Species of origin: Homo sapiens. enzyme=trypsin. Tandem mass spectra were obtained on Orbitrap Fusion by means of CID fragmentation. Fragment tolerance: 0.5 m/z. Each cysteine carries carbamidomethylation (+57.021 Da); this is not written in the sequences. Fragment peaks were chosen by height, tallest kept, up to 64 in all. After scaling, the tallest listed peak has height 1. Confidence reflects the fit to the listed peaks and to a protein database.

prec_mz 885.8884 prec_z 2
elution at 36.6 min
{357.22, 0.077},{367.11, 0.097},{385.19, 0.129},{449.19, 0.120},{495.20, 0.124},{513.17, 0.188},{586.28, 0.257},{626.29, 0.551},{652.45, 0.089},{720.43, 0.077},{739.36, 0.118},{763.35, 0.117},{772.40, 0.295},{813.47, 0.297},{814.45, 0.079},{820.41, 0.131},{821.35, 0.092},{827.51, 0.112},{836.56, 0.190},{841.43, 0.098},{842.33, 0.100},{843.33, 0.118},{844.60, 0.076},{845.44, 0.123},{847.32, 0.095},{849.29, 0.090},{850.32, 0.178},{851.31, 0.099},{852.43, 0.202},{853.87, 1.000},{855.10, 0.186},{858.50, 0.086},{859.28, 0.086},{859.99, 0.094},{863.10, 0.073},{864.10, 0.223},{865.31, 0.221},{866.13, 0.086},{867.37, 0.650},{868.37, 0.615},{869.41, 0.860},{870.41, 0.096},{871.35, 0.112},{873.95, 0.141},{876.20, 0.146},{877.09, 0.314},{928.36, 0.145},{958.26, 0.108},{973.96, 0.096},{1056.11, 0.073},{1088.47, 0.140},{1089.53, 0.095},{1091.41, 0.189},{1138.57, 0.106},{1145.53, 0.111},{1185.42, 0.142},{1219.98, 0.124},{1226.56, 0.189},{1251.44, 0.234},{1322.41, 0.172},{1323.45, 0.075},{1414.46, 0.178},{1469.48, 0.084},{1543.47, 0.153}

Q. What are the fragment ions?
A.
mz,ion
357.22,b3+
449.19,y3+
586.28,y4+
626.29,y9++
772.40,y11++
813.47,y6+
814.45,y6+ 13C
836.56,y12++
843.33,b6+
877.09,p-H2O++
928.36,y7+
958.26,b7+
1091.41,y8+
1185.42,b9+
1251.44,y9+
1322.41,b10+
1323.45,b10+ 13C
1414.46,y10+
1469.48,b11+
1543.47,y11+

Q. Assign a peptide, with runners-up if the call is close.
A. VQEYCYDNIHFM[Oxidation]K[Label:13C(6)15N(2)]
How sure: high, 99%
Alternatives: none close

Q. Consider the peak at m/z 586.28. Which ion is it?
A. The ion y4+ accounts for m/z 586.28: the last 4 residues (HFMK), charge 1+.

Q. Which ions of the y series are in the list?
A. y3, y4, y6, y7, y8, y9, y10, y11 and y12.

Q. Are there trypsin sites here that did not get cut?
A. None.